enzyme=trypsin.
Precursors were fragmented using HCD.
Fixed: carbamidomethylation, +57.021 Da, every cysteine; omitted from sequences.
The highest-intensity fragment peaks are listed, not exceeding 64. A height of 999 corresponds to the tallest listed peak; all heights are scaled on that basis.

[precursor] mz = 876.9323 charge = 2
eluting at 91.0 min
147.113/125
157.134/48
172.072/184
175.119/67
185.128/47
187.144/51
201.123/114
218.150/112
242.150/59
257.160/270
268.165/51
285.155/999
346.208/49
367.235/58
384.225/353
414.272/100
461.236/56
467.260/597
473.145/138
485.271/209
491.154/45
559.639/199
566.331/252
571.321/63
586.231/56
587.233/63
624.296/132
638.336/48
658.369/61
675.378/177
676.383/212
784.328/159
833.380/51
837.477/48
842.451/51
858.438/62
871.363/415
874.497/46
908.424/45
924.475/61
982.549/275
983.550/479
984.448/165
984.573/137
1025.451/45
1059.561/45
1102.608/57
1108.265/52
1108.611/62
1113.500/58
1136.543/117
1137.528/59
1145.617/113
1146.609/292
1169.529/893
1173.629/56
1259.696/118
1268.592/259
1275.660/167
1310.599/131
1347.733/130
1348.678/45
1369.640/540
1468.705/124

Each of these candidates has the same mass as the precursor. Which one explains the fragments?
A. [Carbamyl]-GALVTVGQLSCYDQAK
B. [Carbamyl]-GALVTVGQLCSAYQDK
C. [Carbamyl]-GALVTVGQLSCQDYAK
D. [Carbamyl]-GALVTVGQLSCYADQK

Pick A, [Carbamyl]-GALVTVGQLSCYDQAK.

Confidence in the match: 99%
Interpreted peaks: b3 285.16, y10 1169.53, b5-H2O 467.26, y12 1369.64, y7 871.36, b4 384.23, a3 257.16, y11 1268.59, b6-H2O 566.33, b5 485.27, b2 172.07, y8 984.45, y6 784.33, y5 624.30, y1 147.11, y13 1468.71, y2-NH3 201.12, y2 218.15, QL internal 242.15, y4 461.24, y3 346.21, AL-CO internal 157.13, AL internal 185.13